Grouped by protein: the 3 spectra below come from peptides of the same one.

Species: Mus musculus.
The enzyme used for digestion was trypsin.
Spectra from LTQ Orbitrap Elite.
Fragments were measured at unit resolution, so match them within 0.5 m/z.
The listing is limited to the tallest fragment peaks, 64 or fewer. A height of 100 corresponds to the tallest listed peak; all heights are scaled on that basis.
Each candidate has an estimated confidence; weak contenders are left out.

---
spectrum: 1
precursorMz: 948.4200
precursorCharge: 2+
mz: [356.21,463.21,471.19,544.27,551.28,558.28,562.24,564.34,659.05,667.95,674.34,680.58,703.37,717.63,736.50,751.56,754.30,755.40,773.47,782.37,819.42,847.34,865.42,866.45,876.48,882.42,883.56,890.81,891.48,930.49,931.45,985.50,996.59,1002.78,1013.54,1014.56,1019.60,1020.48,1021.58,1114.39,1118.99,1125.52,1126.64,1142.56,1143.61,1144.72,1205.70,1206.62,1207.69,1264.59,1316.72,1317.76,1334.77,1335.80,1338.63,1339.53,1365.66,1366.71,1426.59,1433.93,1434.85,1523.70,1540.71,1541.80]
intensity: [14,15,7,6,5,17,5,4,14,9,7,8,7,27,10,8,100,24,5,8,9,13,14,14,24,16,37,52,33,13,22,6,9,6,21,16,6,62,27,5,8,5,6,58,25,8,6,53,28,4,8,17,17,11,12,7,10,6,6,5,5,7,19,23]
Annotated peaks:
ion	m/z
y4	356.21
b4	463.21
y5	471.19
b5-18	544.27
y6	558.28
b5	562.24
y12-18^2+	659.05
y12^2+	667.95
y13^2+	717.63
y8-18	736.50
y8	754.30
y8 isotope	755.40
y15^2+	847.34
y9-18	865.42
b7	876.48
y9	883.56
y16^2+	890.81
a8	985.50
b8-17	996.59
b8	1013.54
b8 isotope	1014.56
y10	1020.48
y10 isotope	1021.58
b9-17	1125.52
b9	1142.56
b9 isotope	1143.61
y11	1206.62
y11 isotope	1207.69
y12-18	1316.72
y12-17	1317.76
y12	1334.77
y12 isotope	1335.80
b11	1338.63
b11 isotope	1339.53
y13	1433.93
y13 isotope	1434.85
b13-17	1523.70
b13	1540.71
Proposed peptides:
1. DSMEVQWHEPVSDGGSK(+8), secure

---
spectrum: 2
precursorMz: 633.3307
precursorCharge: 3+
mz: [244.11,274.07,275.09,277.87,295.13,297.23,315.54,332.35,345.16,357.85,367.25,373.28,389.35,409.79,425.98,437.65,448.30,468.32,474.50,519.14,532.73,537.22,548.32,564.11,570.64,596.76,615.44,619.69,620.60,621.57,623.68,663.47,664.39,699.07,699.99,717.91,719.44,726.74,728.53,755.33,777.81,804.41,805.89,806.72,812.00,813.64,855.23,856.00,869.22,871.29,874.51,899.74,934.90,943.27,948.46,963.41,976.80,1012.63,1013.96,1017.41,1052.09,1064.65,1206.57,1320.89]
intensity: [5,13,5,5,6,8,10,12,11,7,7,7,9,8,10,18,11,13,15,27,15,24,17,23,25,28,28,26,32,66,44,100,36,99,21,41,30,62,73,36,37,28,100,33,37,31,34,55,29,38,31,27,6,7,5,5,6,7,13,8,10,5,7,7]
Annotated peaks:
ion	m/z
b4	389.35
y8^2+	437.65
y10^2+	570.64
y11^2+	663.47
y12^2+	699.07
y13^2+	755.33
y14^2+	805.89
y15^2+	855.23
y8	874.51
Proposed peptides:
1. STVTLAWEK(+8)PLYDGGSR(+10), secure

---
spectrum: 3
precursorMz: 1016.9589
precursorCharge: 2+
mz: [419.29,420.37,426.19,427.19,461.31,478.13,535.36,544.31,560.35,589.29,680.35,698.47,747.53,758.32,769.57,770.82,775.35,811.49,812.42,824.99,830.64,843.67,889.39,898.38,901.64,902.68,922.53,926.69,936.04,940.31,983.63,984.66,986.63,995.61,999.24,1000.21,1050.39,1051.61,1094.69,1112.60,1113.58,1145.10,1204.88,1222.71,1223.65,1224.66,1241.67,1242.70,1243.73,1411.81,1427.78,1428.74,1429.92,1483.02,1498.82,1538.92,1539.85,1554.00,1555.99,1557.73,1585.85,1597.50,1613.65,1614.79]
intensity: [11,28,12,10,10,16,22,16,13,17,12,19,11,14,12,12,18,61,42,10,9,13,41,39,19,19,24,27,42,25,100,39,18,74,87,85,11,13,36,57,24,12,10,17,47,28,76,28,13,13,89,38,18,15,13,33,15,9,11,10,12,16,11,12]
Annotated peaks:
ion	m/z
y3	420.37
b4-17	461.31
b4	478.13
y4	535.36
b5-17	589.29
y5-18	680.35
y5	698.47
b6-17	775.35
y6	811.49
y6 isotope	812.42
y7 or y15-18^2+	926.69
y8	983.63
y8 isotope	984.66
b8	1050.39
y9	1112.60
y9 isotope	1113.58
y10	1241.67
y10 isotope	1242.70
y11	1427.78
y11 isotope	1428.74
b12	1498.82
b13	1613.65
b13 isotope	1614.79
Proposed peptides:
1. YGQEQWEEGDLYDK(+8)EK(+8), secure

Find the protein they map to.
Titin (Ttn, A2ASS6).